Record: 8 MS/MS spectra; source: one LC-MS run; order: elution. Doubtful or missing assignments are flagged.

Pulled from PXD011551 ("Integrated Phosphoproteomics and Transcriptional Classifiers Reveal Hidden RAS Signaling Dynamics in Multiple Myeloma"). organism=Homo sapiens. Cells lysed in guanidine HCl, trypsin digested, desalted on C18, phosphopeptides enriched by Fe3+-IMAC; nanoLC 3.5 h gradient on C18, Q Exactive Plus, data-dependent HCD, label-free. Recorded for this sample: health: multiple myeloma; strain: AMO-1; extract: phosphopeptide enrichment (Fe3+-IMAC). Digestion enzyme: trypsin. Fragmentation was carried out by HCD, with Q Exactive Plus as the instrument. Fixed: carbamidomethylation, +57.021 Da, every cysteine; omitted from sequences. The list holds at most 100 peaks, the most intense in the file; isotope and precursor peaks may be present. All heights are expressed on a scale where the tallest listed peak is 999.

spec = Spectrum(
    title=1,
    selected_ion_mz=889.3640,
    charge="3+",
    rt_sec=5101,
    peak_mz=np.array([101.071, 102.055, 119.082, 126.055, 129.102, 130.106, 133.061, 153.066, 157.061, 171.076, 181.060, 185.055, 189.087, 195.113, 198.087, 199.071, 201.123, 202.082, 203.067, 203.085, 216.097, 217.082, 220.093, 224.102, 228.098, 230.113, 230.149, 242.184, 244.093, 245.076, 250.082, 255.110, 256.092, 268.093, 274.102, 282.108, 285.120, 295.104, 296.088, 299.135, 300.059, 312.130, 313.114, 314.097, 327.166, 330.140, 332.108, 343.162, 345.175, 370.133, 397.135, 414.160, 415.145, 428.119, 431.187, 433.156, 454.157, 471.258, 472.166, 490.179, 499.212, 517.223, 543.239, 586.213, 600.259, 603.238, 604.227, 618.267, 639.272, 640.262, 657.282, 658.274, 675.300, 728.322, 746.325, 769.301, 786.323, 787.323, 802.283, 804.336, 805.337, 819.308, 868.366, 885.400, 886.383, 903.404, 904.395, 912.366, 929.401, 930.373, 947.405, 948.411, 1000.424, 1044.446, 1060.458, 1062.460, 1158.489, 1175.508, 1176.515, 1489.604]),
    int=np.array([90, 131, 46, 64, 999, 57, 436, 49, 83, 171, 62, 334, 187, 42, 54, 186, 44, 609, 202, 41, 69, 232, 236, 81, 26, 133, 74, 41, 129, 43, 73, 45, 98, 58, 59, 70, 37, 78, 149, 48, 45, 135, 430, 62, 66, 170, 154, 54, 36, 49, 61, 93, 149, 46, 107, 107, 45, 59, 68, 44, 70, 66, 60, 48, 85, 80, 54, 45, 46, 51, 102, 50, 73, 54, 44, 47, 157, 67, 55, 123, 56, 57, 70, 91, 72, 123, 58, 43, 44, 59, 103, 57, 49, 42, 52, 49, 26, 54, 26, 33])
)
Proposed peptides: {"ESDTKNEVN[Deamidated]GTS[Phospho]EDIKSEGDTQSN via the M+1 peak": 0.30, "ESDTKNEVNGTSEDIKSEGDT[Phospho]QSN via the M+2 peak": 0.25, "ESDTKNEVNGTSEDIKS[Phospho]EGDTQSN via the M+2 peak": 0.20, "ESDTKNEVNGTSEDIKSEGDTQS[Phospho]N via the M+2 peak": 0.10}
Fragment assignments for the first candidate:
101.071: imm. Q
102.055: a1
133.061: y1
189.087: a2
198.087: internal-QS-H2O
199.071: b2-H2O
202.082: y2-H2O
203.067: y2-NH3
203.085: y2-H2O M+1
216.097: internal-QS
217.082: b2
220.093: y2
230.113: internal-TQ
230.149: internal-TK
242.184: internal-IK
244.093: internal-NE
245.076: internal-ED
256.092: internal-N[Deamidated]GT-H2O
274.102: internal-N[Deamidated]GT
314.097: b3-H2O
327.166: internal-DTK-H2O
330.140: y3-H2O
332.108: b3
343.162: internal-NEV
345.175: internal-DTK
415.145: b4-H2O
431.187: y4-H2O
433.156: b4
471.258: internal-KNEV
543.239: b5-H2O
603.238: y6-H2O
657.282: b6-H2O
675.300: b6
786.323: b7-H2O
787.323: b7-H2O M+1
804.336: b7
805.337: b7 M+1
819.308: y8-H2O
885.400: b8-H2O
886.383: b8-NH3
903.404: b8
947.405: y9-H2O
948.411: y9-H2O M+1
1000.424: b9-H2O
1158.489: b11-H2O
1175.508: y11-H2O
1176.515: y11-H2O M+1
1489.604: b14-H3PO4

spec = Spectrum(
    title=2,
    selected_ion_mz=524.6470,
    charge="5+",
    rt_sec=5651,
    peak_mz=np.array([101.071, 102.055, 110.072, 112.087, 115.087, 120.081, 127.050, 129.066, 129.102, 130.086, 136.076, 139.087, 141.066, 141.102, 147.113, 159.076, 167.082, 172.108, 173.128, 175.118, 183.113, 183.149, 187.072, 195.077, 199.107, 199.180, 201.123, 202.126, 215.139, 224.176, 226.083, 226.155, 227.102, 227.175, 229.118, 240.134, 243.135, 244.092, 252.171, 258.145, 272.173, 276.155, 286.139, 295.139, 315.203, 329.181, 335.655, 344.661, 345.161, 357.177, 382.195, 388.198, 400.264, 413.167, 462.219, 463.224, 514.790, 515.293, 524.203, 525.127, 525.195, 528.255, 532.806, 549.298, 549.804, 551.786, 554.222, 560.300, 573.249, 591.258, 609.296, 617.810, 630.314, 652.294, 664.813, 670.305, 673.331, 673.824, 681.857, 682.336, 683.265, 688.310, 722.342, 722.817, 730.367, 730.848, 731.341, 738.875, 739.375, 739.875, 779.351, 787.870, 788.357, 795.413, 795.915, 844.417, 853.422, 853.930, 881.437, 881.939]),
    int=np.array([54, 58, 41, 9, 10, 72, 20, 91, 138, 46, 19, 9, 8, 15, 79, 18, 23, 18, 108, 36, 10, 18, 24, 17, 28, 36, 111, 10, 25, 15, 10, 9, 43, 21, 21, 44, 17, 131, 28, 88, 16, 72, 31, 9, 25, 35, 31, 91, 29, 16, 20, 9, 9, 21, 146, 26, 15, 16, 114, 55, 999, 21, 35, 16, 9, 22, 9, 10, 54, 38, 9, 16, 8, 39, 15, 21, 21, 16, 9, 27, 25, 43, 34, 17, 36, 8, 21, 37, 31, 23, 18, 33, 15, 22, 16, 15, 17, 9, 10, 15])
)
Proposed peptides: {"AGDLLEDS[Phospho]PKRPKEAENPEGEEK via the M+1 peak": 0.90}
Mods: phosphorylation on S8 | Molecular formula: C106H173N30O45P | Calculated mass: 2617.1909 Da | Matched intensity: 33% | Bonds covered: 8 of 22
Fragment assignments:
101.071: a2
102.055: imm. E
112.087: imm. R-NH3
129.066: b2
129.102: y1-H2O
130.086: y1-NH3
147.113: y1
226.083: b3-H2O
244.092: b3
258.145: y2-H2O
276.155: y2
286.139: internal-GDL
329.181: a4
335.655: y6-H2O 2+
344.661: y6 2+
345.161: y6 2+ M+1
357.177: b4
413.167: internal-PEGE
462.219: y4
463.224: y4 M+1
573.249: y5-H2O
591.258: y5
670.305: y6-H2O
688.310: y6
795.413: b15-H3PO4 2+
795.915: b15-H3PO4 2+ M+1

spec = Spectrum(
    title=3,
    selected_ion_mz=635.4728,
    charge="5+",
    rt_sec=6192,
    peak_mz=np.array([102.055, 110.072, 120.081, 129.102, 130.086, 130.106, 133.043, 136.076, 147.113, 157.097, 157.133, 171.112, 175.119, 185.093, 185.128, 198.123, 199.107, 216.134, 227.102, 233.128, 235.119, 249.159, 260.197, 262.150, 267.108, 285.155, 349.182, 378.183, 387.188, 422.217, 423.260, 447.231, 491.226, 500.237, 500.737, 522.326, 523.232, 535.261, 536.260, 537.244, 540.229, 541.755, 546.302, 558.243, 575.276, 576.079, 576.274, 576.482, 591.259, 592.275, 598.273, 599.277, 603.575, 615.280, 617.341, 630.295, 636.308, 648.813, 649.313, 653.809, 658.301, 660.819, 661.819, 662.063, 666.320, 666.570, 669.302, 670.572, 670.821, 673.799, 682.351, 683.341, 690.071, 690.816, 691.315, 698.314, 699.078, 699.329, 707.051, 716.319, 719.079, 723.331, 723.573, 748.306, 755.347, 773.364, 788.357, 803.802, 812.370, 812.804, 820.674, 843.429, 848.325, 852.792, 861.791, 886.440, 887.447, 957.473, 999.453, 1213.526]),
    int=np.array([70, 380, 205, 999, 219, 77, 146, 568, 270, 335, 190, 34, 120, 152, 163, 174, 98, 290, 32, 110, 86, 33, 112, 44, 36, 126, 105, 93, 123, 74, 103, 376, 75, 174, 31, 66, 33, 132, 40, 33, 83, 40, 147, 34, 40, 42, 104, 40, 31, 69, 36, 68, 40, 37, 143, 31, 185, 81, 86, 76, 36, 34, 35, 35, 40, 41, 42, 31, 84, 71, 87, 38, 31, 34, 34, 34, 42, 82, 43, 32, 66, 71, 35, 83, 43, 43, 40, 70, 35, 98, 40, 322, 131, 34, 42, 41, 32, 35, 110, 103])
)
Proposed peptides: {"SPYGSRS[Phospho]PFEHSVEHKST[Phospho]PEHTWSSR via the M+1 peak": 0.40, "SPYGS[Phospho]RSPFEHSVEHKST[Phospho]PEHTWSSR via the M+1 peak": 0.15, "SPYGSRSPFEHS[Phospho]VEHKST[Phospho]PEHTWSSR via the M+1 peak": 0.10, "SPYGSRS[Phospho]PFEHSVEHKS[Phospho]TPEHTWSSR via the M+1 peak": 0.05}
Localization is not certain.
Fragment assignments for the first candidate:
102.055: imm. E
110.072: imm. H
120.081: imm. F
136.076: imm. Y
157.097: a2
175.119: y1
185.093: b2
262.150: y2
349.182: y3
378.183: y6-H2O 2+
387.188: y6 2+
491.226: y8-H2O 2+
500.237: y8 2+
500.737: y8 2+ M+1
535.261: y4
536.260: y4 M+1
541.755: y9-H3PO4 2+
630.295: b6-H2O
649.313: y11-H3PO4 2+
698.314: y11 2+
755.347: y6-H2O
773.364: y6
999.453: y8

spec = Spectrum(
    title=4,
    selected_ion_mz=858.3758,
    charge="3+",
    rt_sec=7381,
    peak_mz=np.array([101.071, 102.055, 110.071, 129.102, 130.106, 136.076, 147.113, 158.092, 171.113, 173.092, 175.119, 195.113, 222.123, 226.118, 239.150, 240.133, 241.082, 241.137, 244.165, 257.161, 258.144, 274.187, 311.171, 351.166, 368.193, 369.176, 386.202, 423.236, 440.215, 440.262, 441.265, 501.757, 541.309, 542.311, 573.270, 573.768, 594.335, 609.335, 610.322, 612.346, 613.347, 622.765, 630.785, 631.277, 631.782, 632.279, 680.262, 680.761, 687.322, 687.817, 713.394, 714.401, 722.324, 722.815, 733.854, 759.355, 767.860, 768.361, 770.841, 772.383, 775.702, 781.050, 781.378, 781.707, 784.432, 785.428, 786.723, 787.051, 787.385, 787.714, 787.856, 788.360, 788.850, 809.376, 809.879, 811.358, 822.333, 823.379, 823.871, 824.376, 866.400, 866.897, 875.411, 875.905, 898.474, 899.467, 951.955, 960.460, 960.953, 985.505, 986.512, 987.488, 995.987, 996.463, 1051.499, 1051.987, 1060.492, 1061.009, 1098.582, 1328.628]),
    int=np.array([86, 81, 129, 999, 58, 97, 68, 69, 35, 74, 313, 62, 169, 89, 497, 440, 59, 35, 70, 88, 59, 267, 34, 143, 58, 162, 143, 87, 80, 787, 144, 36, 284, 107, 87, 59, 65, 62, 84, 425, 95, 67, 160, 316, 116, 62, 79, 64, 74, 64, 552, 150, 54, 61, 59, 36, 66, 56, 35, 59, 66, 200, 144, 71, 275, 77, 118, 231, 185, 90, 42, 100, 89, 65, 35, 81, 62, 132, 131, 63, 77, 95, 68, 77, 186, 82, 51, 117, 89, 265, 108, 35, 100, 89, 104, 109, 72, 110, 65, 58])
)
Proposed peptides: {"QKEAGLS[Phospho]QSHDDLSNATATPS[Phospho]VR via the M+1 peak": 0.65, "QKEAGLSQS[Phospho]HDDLSNATATPS[Phospho]VR via the M+1 peak": 0.30}
Localization is not certain.
Fragment assignments for the first candidate:
101.071: a1
102.055: imm. E
110.071: imm. H
158.092: y1-NH3
171.113: internal-GL
173.092: internal-AT
175.119: y1
239.150: b2-H2O
240.133: b2-NH3
241.137: b2-NH3 M+1
257.161: b2
258.144: internal-KE
274.187: y2
368.193: b3-H2O
369.176: b3-NH3
386.202: b3
440.215: b4-NH3
440.262: y4-H3PO4
441.265: y4-H3PO4 M+1
541.309: y5-H3PO4
542.311: y5-H3PO4 M+1
609.335: b6-H2O
610.322: b6-NH3
612.346: y6-H3PO4
613.347: y6-H3PO4 M+1
680.262: b12-NH3 2+
680.761: b12-NH3 2+ M+1
713.394: y7-H3PO4
714.401: y7-H3PO4 M+1
784.432: y8-H3PO4
785.428: y8-H3PO4 M+1
898.474: y9-H3PO4
985.505: y10-H3PO4
986.512: y10-H3PO4 M+1
996.463: y9
1098.582: y11-H3PO4
1328.628: y13-H3PO4

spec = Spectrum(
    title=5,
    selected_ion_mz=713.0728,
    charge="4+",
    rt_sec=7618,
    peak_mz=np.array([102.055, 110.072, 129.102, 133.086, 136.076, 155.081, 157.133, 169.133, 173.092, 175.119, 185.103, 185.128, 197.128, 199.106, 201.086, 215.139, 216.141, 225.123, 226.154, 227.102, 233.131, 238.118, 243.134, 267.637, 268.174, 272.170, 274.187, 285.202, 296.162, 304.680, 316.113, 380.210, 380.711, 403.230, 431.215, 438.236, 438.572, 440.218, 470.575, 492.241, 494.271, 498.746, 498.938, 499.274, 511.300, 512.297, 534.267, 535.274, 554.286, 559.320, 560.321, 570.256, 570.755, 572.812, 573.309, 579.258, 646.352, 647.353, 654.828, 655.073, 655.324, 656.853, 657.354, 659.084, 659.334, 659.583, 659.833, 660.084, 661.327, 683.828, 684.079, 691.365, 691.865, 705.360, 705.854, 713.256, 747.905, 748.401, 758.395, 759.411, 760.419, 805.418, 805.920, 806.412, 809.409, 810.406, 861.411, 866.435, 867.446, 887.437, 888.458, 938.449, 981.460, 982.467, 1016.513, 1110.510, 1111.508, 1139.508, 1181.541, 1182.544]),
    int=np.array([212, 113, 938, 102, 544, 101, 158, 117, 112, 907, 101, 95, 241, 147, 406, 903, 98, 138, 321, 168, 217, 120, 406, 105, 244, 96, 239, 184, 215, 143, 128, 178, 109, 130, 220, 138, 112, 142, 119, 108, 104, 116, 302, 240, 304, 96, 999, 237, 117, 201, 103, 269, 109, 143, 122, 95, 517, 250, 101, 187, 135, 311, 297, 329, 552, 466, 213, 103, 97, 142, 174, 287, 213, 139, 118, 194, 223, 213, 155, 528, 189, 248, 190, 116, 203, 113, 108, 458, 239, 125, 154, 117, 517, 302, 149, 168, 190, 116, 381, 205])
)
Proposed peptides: {"KRPEPSS[Phospho]DYDLS[Phospho]PAKQEPKPFDR via the M+2 peak": 0.50, "KRPEPS[Phospho]SDYDLS[Phospho]PAKQEPKPFDR via the M+2 peak": 0.45}
Localization is not certain.
Fragment assignments for the first candidate:
102.055: imm. E
136.076: imm. Y
175.119: y1
267.637: y4 2+
268.174: b2-NH3
285.202: b2
296.162: b5-NH3 2+
304.680: b5 2+
380.210: y6 2+
380.711: y6 2+ M+1
438.236: y11 3+
438.572: y11 3+ M+1
440.218: b8-H3PO4 2+
494.271: b4-NH3
511.300: b4
534.267: y4
535.274: y4 M+1
572.812: y9 2+
573.309: y9 2+ M+1
579.258: b10-H3PO4 2+
656.853: y11 2+
657.354: y11 2+ M+1
691.365: y12-H3PO4 2+
691.865: y12-H3PO4 2+ M+1
747.905: y13-H3PO4 2+
748.401: y13-H3PO4 2+ M+1
759.411: y6
760.419: y6 M+1
805.418: y14-H3PO4 2+
805.920: y14-H3PO4 2+ M+1
888.458: y7
1016.513: y8

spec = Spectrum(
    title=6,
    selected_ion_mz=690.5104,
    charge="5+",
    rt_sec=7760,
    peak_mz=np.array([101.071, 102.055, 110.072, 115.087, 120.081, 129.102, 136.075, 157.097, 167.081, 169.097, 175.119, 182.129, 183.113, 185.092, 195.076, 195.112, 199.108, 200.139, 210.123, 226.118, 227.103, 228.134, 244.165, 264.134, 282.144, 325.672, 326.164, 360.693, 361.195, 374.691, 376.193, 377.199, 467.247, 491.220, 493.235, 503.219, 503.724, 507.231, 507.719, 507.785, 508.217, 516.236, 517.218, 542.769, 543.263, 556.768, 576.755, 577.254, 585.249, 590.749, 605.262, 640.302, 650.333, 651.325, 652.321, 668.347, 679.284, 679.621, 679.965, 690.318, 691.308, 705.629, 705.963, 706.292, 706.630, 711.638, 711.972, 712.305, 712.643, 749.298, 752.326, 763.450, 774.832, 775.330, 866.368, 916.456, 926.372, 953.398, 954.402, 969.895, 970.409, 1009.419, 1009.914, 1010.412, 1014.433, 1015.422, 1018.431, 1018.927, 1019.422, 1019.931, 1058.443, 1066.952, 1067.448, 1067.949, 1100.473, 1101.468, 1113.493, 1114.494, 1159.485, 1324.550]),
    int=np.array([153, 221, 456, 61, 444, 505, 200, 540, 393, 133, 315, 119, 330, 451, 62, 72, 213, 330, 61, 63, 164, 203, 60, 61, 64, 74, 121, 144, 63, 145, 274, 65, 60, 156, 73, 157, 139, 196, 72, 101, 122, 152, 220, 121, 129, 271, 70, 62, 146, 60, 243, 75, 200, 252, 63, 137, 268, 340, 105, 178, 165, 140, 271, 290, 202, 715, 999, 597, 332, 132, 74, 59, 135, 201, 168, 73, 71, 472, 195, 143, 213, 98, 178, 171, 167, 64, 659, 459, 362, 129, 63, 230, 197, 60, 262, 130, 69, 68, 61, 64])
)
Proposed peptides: {"QVQSRS[Phospho]PPAVPSPPSSTDHSSHFSNFNDNSR via the M+2 peak": 0.65, "QVQS[Phospho]RSPPAVPSPPSSTDHSSHFSNFNDNSR via the M+2 peak": 0.35}
Localization is not certain.
Fragment assignments for the first candidate:
101.071: a1
110.072: imm. H
120.081: imm. F
157.097: internal-PS-CO
167.081: internal-PS-H2O
169.097: internal-PA
175.119: y1
185.092: internal-PS
195.112: internal-PP
200.139: a2
210.123: b2-H2O
228.134: b2
264.134: internal-PSP-H2O
282.144: internal-PSP
376.193: y3
377.199: y3 M+1
467.247: b9-H3PO4 2+
491.220: y4
507.231: b9-H2O 2+
507.719: b9-NH3 2+
508.217: b9-NH3 2+ M+1
516.236: b9 2+
556.768: b10-H2O 2+
585.249: internal-PPSSTD
605.262: y5
668.347: b6-H3PO4
679.284: y18 3+
679.621: y18 3+ M+1
711.638: y19 3+
711.972: y19 3+ M+1
712.305: y19 3+ M+2
712.643: y19 3+ M+3
749.298: b6-NH3
752.326: y6
774.832: y13 2+
775.330: y13 2+ M+1
866.368: y7
926.372: y16 2+
953.398: y8
954.402: y8 M+1
969.895: y17 2+
1009.419: y18-H2O 2+
1009.914: y18-NH3 2+
1010.412: y18-NH3 2+ M+1
1014.433: b9-NH3
1018.431: y18 2+
1018.927: y18 2+ M+1
1019.422: y18 2+ M+2
1019.931: y18 2+ M+3
1058.443: y19-NH3 2+
1066.952: y19 2+
1067.448: y19 2+ M+1
1067.949: y19 2+ M+2
1100.473: y9
1101.468: y9 M+1
1113.493: b10-NH3
1114.494: b10-NH3 M+1
1324.550: y11

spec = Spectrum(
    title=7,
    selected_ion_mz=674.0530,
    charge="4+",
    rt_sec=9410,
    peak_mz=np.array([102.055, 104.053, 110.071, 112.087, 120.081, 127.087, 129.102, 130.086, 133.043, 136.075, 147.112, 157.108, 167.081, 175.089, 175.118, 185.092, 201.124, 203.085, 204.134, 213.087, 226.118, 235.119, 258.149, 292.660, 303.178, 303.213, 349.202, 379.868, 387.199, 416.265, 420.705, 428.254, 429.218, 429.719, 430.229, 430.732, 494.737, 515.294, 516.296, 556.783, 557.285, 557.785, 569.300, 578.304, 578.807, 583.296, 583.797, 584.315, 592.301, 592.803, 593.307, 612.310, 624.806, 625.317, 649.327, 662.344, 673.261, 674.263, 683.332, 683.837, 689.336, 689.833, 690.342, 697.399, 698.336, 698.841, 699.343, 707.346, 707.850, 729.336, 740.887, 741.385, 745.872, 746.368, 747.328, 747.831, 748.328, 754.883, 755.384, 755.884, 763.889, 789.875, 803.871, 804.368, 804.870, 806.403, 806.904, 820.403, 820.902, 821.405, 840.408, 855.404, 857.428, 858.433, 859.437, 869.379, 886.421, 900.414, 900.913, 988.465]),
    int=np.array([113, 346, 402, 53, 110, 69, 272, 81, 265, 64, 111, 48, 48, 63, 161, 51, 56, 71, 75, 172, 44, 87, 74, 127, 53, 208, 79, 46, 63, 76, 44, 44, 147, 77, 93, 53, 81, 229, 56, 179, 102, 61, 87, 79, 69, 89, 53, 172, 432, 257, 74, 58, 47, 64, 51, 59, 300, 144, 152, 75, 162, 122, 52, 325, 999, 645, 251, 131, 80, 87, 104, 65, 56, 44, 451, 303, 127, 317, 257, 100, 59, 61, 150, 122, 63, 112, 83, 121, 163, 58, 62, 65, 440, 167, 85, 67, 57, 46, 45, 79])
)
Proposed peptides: {"REAFAQRPSS[Phospho]APDLMCLS[Phospho]PDRK via the M+1 peak": 0.85, "REAFAQRPS[Phospho]SAPDLMCLS[Phospho]PDRK via the M+1 peak": 0.10}
Localization is not certain.
Mods: phosphorylation on S10 and phosphorylation on S18 | Molecular formula: C106H176N34O40P2S2 | Calculated mass: 2691.1700 Da | Matched intensity: 69% | Bonds covered: 6 of 21
Fragment assignments for the first candidate:
102.055: imm. E
104.053: imm. M
112.087: imm. R-NH3
120.081: imm. F
129.102: y1-H2O
130.086: y1-NH3
133.043: imm. C(cam)
147.112: y1
167.081: internal-PS-H2O
185.092: internal-PS
213.087: internal-PD
258.149: y4 2+
292.660: y5-H3PO4 2+
303.213: y2
349.202: y6-H3PO4 2+
429.218: y7-H3PO4 2+
429.719: y7-H3PO4 2+ M+1
430.229: b7 2+
430.732: b7 2+ M+1
494.737: y8-H3PO4 2+
515.294: y4
516.296: y4 M+1
556.783: b10-H3PO4 2+
557.285: b10-H3PO4 2+ M+1
557.785: b10-H3PO4 2+ M+2
584.315: y5-H3PO4
592.301: b11-H3PO4 2+
592.803: b11-H3PO4 2+ M+1
593.307: b11-H3PO4 2+ M+2
697.399: y6-H3PO4
698.336: b13-H3PO4 2+
698.841: b13-H3PO4 2+ M+1
699.343: b13-H3PO4 2+ M+2
747.328: b13 2+
747.831: b13 2+ M+1
748.328: b13 2+ M+2
754.883: b14-H3PO4 2+
755.384: b14-H3PO4 2+ M+1
755.884: b14-H3PO4 2+ M+2
803.871: b14 2+
804.368: b14 2+ M+1
804.870: b14 2+ M+2
820.403: b15-H3PO4 2+
820.902: b15-H3PO4 2+ M+1
821.405: b15-H3PO4 2+ M+2
857.428: y7-H3PO4
858.433: y7-H3PO4 M+1
859.437: y7-H3PO4 M+2
900.414: b16-H3PO4 2+
900.913: b16-H3PO4 2+ M+1
988.465: y8-H3PO4

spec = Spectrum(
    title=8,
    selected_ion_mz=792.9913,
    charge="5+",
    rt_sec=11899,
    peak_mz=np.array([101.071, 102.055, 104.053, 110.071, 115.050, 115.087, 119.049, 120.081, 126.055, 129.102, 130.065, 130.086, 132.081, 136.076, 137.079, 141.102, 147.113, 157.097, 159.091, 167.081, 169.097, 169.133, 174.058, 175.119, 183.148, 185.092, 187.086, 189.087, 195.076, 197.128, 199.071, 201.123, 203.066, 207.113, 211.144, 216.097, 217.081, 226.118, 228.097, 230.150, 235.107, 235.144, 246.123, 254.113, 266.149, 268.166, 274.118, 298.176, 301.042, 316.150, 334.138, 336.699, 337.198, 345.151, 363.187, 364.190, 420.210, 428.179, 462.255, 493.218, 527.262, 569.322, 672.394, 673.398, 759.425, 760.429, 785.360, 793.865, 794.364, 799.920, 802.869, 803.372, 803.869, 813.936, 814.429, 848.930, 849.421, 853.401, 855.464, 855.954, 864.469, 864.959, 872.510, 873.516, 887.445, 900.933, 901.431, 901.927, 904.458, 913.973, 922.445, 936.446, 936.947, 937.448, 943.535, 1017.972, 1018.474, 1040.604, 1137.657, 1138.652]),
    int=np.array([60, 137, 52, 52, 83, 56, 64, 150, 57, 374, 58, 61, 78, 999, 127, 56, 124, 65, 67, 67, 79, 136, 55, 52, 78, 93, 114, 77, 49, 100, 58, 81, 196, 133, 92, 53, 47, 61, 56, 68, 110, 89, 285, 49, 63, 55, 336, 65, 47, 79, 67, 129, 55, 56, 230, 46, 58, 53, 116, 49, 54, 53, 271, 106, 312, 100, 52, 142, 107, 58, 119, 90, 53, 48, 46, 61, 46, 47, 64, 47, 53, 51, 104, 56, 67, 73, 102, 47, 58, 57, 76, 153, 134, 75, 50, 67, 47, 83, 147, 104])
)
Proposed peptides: {"SWASLFHDSKPSSSSPVAYVETKYS[Phospho]PPAISPLVSEK via the M+2 peak": 0.75, "SWASLFHDSKPSSSSPVAYVET[Phospho]KYSPPAISPLVSEK via the M+2 peak": 0.10, "SWASLFHDSKPSSSSPVAYVETKY[Phospho]SPPAISPLVSEK via the M+2 peak": 0.10}
Localization is not certain.
Fragment assignments for the first candidate:
102.055: imm. E
110.071: imm. H
120.081: imm. F
129.102: y1-H2O
130.086: y1-NH3
136.076: imm. Y
137.079: imm. Y M+1
141.102: internal-PA-CO
147.113: y1
157.097: internal-PS-CO
159.091: imm. W
167.081: internal-PS-H2O
169.097: internal-PA
169.133: internal-PV-CO
183.148: internal-PL-CO
185.092: internal-PS
189.087: internal-SE-CO
197.128: internal-PV
199.071: internal-SE-H2O
201.123: internal-SL
203.066: internal-DS
207.113: internal-AY-CO
211.144: internal-PL
217.081: internal-SE
230.150: internal-TK
235.107: internal-AY
246.123: a2
266.149: internal-PPA
268.166: internal-PVA
274.118: b2
298.176: internal-ISP
316.150: internal-VSE
336.699: y6 2+
337.198: y6 2+ M+1
345.151: b3
363.187: y3
364.190: y3 M+1
462.255: y4
527.262: b5-H2O
569.322: y11 2+
672.394: y6
673.398: y6 M+1
759.425: y7
760.429: y7 M+1
802.869: b15 2+
803.372: b15 2+ M+1
803.869: b15 2+ M+2
848.930: y15 2+
855.464: y8-NH3
864.469: y16-H3PO4 2+
872.510: y8
873.516: y8 M+1
900.933: b17 2+
901.431: b17 2+ M+1
901.927: b17 2+ M+2
904.458: y16-H2O 2+
936.446: b18 2+
936.947: b18 2+ M+1
937.448: b18 2+ M+2
943.535: y9
1017.972: b19 2+
1018.474: b19 2+ M+1
1040.604: y10
1137.657: y11
1138.652: y11 M+1